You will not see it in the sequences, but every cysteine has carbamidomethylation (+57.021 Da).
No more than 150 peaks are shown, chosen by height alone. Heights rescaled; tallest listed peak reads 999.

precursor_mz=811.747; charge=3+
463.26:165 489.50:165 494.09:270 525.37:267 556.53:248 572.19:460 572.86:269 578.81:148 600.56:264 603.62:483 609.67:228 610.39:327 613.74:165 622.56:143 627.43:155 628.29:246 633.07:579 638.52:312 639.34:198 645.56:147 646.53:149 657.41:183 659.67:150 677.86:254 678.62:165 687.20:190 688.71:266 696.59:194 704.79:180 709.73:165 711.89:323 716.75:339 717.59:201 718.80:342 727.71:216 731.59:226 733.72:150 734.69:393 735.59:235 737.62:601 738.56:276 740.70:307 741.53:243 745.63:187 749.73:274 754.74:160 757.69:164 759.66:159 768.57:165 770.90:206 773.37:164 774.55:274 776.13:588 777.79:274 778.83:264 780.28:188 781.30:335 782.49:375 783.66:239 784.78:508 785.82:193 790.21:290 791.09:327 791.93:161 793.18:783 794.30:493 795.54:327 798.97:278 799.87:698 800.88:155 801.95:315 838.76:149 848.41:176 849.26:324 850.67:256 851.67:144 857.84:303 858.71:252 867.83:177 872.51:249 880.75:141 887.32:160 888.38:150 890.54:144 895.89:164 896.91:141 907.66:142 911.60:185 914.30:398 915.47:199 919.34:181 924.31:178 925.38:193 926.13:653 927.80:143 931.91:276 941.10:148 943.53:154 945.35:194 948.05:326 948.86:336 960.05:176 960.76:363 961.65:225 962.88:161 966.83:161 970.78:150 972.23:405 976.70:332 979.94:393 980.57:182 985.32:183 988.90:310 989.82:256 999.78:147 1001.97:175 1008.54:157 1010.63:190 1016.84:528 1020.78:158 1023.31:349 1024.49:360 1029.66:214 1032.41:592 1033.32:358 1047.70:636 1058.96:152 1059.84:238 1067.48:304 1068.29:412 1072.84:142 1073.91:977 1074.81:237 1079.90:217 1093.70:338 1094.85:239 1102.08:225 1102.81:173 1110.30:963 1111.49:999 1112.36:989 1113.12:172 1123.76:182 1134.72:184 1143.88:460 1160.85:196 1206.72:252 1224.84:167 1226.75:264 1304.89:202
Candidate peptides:
  GELTHDEEISDLDQIVLHLQK picked at isotope +1, probability 90%
Chemical formula: C105H170N28O38
Cleavages seen: 18 of 20
Source protein: Uncharacterized protein YmzB (ymzB, O31786)
Location: 25-45
Order not fixed by the main ion series: G1-E2, D13-Q14
Identified fragments: 525.37 (y4); 638.52 (y5); 737.62 (y6); 850.67 (y7); 1093.70 (y9); 1206.72 (y10); 890.54 (y15²⁺); 948.05 (y16²⁺); 1016.84 (y17²⁺); 1067.48 (y18²⁺); 1123.76 (y19²⁺); 782.49 (b7); 911.60 (b8); 1024.49 (b9); 1111.49 (b10); 556.53 (b10²⁺); 1226.75 (b11); 1023.31 (b18²⁺); 1079.90 (b19²⁺); 1143.88 (b20²⁺); 960.76 (y8-H2O); 738.56 (y6 13C); 783.66 (b7 13C); 851.67 (y7 13C); 961.65 (y8-H2O 13C); 1094.85 (y9 13C)

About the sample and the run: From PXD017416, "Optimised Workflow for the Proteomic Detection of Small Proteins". The biological material was derived from Bacillus subtilis subsp. subtilis str. 168. Sample details: strain: 168 trp+; material: cells (intracellular proteins); extract: Lys-C digest; method: LTQ Orbitrap Elite, CID. Fragmentation | CID. Low-resolution MS/MS; allow 0.5 m/z on fragment masses.